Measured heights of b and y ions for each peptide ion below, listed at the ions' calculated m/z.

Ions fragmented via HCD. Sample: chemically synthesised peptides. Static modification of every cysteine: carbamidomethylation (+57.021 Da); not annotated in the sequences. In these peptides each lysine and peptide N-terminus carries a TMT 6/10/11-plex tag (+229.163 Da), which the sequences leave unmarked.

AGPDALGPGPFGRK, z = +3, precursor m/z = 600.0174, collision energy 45
120.08 6 imm(F)
301.21 25 b1
358.23 23 b2
376.28 28 y1
417.26 3 y5(2+)
455.28 1 b3
494.30 8 y7(2+)
522.81 9 y8(2+)
570.31 100 b4
579.35 3 y9(2+)
589.40 2 y3
614.87 12 y10(2+)
641.35 45 b5
672.39 2 y11(2+)
720.91 8 y12(2+)
736.47 1 y4
749.42 3 y13(2+)
754.43 14 b6
811.45 19 b7
833.52 5 y5
890.54 6 y6
965.53 4 b9
987.59 11 y7
1044.62 19 y8
1157.70 5 y9
1228.74 3 y10
1266.67 2 b12
1343.76 3 y11

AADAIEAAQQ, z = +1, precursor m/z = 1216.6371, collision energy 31
147.08 1 y1
275.14 3 y2
301.21 15 b1
346.17 2 y3
372.24 14 b2
417.21 1 y4
487.27 89 b3
558.31 75 b4
671.39 68 b5
800.44 100 b6
871.47 79 b7
942.51 55 b8
1070.57 26 b9

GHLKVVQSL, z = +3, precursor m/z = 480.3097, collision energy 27
132.10 10 y1
219.13 24 y2
269.17 2 b3(2+)
347.19 9 y3
424.25 7 b2
446.26 2 y4
447.80 33 b4(2+)
497.33 53 b5(2+)
546.87 100 b6(2+)
610.90 60 b7(2+)
654.41 13 b8(2+)
902.59 2 y6

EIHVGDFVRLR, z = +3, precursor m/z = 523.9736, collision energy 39
175.12 43 y1
222.66 4 y3(2+)
272.19 2 y4(2+)
288.20 12 y2
305.18 64 b3(2+)
345.72 100 y5(2+)
354.72 6 b4(2+)
359.21 46 b1
383.23 6 b5(2+)
403.24 7 y6(2+)
431.75 6 y7(2+)
440.74 21 b6(2+)
444.30 18 y3
472.30 86 b2
481.28 12 y8(2+)
514.27 7 b7(2+)
543.37 3 y4
549.81 16 y9(2+)
606.35 16 y10(2+)
609.36 52 b3
641.86 17 b9(2+)
690.44 14 y5
698.40 7 b10(2+)
765.45 2 b5
805.47 7 y6
862.49 16 y7
880.47 15 b6
961.56 5 y8
1098.62 2 y9

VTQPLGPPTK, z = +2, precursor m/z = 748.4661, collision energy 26
329.24 43 b1
376.28 11 y1
430.29 22 b2
469.80 12 y7(2+)
477.32 1 y2
533.83 2 y8(2+)
558.34 91 b3
574.38 8 y3
584.35 2 y9(2+)
655.40 4 b4
671.43 59 y4
728.45 51 y5
768.48 31 b5
825.50 42 b6
841.53 7 y6
922.56 2 b7
938.59 100 y7
1066.65 7 y8
1120.66 4 b9
1167.69 28 y9

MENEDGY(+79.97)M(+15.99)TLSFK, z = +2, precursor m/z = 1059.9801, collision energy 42
361.21 74 b1
376.28 100 y1
490.25 77 b2
523.34 61 y2
604.30 45 b3
610.38 65 y3
723.46 53 y4
733.34 34 b4
824.51 13 y5
848.37 76 b5
905.39 31 b6
1148.42 9 b7

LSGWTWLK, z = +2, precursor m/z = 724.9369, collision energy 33
343.25 97 b1
376.28 100 y1
430.29 43 b2
487.31 33 b3
489.36 52 y2
673.39 44 b4
675.44 52 y3
774.43 46 b5
776.49 52 y4
960.51 28 b6
962.57 12 y5
1019.59 23 y6
1073.60 28 b7
1106.62 61 y7

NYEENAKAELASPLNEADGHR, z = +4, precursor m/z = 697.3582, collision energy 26
175.12 3 y1
369.20 12 y3
399.68 9 y7(2+)
484.23 12 y4
504.75 55 y9(2+)
548.26 15 y10(2+)
555.26 21 y5
636.32 6 b3
654.35 24 b7(2+)
684.31 15 y6
689.87 18 b8(2+)
754.39 55 b9(2+)
765.36 3 b4
798.35 45 y7
810.94 30 b10(2+)
846.45 52 b11(2+)
879.40 3 b5
889.97 100 b12(2+)
911.43 9 y8
995.04 18 b14(2+)
1008.49 33 y9
1052.06 3 b15(2+)
1095.52 9 y10
1166.55 6 y11

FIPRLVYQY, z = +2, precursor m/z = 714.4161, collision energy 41
182.08 7 y1
310.14 7 y2
372.24 28 b4(2+)
377.24 63 b1
428.78 5 b5(2+)
473.20 2 y3
478.32 8 b6(2+)
490.32 100 b2
559.85 7 b7(2+)
623.88 4 b8(2+)
743.48 2 b4
841.46 2 y6
856.56 2 b5
938.51 22 y7
955.63 2 b6
1051.59 12 y8
1118.69 2 b7

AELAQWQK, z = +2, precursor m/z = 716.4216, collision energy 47
301.21 45 b1
376.28 30 y1
430.25 100 b2
504.33 15 y2
543.33 43 b3
614.37 35 b4
690.41 7 y3
742.43 16 b5
818.47 2 y4
889.51 1 y5
928.51 1 b6

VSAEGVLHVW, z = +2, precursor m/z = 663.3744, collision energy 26
205.10 2 y1
304.17 5 y2
329.24 2 b1
441.22 8 y3
511.80 100 b8(2+)
554.31 2 y4
561.33 76 b9(2+)
616.35 2 b4
673.37 3 b5
710.40 1 y6
772.44 16 b6
885.52 49 b7
997.51 1 y9
1022.58 8 b8

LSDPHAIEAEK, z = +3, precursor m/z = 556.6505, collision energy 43
343.25 12 b1
376.28 22 y1
390.22 10 b5(2+)
425.73 3 b6(2+)
430.29 12 b2
505.32 11 y2
513.79 3 y7(2+)
545.31 100 b3
576.36 21 y3
642.37 25 b4
705.40 21 y4
818.48 16 y5
889.52 12 y6
1026.58 1 y7

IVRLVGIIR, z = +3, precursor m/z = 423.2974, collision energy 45
175.12 100 y1
288.20 14 y2
299.72 28 b3(2+)
343.25 70 b1
356.26 5 b4(2+)
401.29 6 y3
405.79 6 b5(2+)
434.30 24 b6(2+)
442.32 30 b2
458.31 44 y4
463.32 5 y8(2+)
490.84 1 b7(2+)
557.38 28 y5
598.42 2 b3
670.46 18 y6
826.56 3 y7
867.60 6 b6